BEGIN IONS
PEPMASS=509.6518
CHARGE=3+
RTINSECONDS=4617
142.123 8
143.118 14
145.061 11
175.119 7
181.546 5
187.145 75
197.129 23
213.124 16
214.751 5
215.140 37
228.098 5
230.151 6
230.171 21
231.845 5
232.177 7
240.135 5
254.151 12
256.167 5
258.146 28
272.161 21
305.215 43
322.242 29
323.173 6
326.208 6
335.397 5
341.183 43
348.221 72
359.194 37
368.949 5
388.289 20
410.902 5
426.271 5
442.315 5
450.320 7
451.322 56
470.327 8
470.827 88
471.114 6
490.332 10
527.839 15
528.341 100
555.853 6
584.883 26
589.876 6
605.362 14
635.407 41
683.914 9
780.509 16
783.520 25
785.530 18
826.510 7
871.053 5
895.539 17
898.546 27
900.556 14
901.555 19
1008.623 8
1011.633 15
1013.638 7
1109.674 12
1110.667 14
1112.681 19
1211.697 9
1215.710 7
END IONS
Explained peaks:
y1: 451.322
y2^2+: 442.315
y3^2+: 470.827
y4^2+: 528.341
y5^2+: 584.883
y6^2+: 635.407
b2: 145.061
b3: 258.146
b4: 359.194
b3-18: 240.135
b4-18: 341.183
a3: 230.151
internal GIT-18: 254.151
internal GIT: 272.161
internal DGK(tmtpro): 605.362
tag ion: 305.215
What it could be: {"SGITLDGK(tmtpro)K(tmtpro)": 0.99}
Modifications: a TMTpro tag on K8 and a TMTpro tag on K9 | Elemental formula: C55[13C]14H121N13[15N]4O20 | Theoretical neutral mass: 1525.9325 Da | Error: +0.7 ppm | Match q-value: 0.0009 | Protein match: Monofunctional C1-tetrahydrofolate synthase, mitochondrial (Mthfd1l, Q3V3R1) | Observed mass: 1525.934 Da | Order taken from the database: S1-G2

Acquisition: The sample originates from Mus musculus. Conditions of this sample: strain: Ts65Dn x B6C3F1 offspring; material: cerebral cortex synaptic fraction; extract: Triton-insoluble synaptic fraction. The peptides come from proteins digested with trypsin. Acquisition instrument: Orbitrap Fusion.